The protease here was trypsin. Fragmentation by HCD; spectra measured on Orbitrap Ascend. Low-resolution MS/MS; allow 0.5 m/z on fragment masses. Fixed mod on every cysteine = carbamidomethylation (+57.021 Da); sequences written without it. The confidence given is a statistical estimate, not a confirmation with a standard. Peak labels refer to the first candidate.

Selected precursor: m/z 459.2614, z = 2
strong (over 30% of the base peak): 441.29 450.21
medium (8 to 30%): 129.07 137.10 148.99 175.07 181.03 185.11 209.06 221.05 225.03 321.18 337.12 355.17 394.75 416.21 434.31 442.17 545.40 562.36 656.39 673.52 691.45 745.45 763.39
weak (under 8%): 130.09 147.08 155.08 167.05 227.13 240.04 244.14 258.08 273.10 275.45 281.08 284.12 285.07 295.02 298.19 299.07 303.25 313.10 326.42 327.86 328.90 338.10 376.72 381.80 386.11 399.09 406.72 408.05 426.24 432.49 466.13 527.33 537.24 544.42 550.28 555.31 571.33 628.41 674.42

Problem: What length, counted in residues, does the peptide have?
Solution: A total of 7 residues.

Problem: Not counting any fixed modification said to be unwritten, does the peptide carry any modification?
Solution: Yes: a heavy SILAC label on R6 and a heavy SILAC label on K7.

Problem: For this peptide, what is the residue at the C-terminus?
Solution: That is lysine (K).

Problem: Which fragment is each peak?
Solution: 155.08 [y1], 321.18 [y2], 434.31 [y3], 562.36 [y4], 691.45 [y5], 394.75 [y6++], 227.13 [b2], 763.39 [b6], 137.10 [y1-H2O], 303.25 [y2-H2O], 416.21 [y3-H2O], 209.06 [b2-H2O], 466.13 [b4-H2O], 745.45 [b6-H2O], 450.21 [p-H2O++]

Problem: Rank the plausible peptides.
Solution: EPEQLR(+10.01)K(+8.01) (prob. 99%)

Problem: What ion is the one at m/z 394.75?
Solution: mz=394.75; ion=y6++; description=the last 6 residues (PEQLRK), charge 2+

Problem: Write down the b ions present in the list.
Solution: b2 and b6.

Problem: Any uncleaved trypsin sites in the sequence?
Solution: No missed cleavages.